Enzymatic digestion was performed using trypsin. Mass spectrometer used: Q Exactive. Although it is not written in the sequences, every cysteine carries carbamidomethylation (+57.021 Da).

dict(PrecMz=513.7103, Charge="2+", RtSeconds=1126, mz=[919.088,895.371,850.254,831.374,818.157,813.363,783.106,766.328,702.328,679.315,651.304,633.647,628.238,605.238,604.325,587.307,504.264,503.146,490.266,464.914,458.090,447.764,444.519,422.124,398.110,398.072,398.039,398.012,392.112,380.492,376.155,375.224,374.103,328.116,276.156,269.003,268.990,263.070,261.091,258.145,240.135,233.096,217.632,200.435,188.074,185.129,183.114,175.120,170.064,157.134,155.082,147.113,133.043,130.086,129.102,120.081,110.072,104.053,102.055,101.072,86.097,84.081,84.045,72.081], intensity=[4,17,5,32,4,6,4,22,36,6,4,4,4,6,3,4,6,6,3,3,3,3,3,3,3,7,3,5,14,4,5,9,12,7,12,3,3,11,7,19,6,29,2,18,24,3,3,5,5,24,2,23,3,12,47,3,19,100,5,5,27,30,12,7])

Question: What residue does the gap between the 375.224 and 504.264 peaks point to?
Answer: It works out to 129.040, which fits glutamate (E) (residue mass 129.043).

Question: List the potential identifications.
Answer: MEDM(ox)EVEK
Assignment confidence: confident, 99%

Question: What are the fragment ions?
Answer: 147.113 is y1; 276.156 is y2; 375.224 is y3; 504.264 is y4; 651.304 is y5; 766.328 is y6; 895.371 is y7; 261.091 is b2; 129.102 is y1-H2O; 130.086 is y1-NH3; 258.145 is y2-H2O; 587.307 is y5-CH4SO; 702.328 is y6-CH4SO; 831.374 is y7-CH4SO; 233.096 is a2; 374.103 is int. EDM(ox)-H2O; 376.155 is int. M(ox)EV; 392.112 is int. EDM(ox); 72.081 is immonium V; 84.045 is immonium E-H2O; 84.081 is immonium K-NH3; 102.055 is immonium E; 104.053 is immonium M

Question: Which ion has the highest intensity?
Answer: The annotation at m/z 104.053 is immonium M, which stands for the immonium ion of methionine.

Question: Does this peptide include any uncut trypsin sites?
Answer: None present.

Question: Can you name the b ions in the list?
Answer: b2.

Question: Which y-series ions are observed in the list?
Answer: y1, y2, y3, y4, y5, y6 and y7.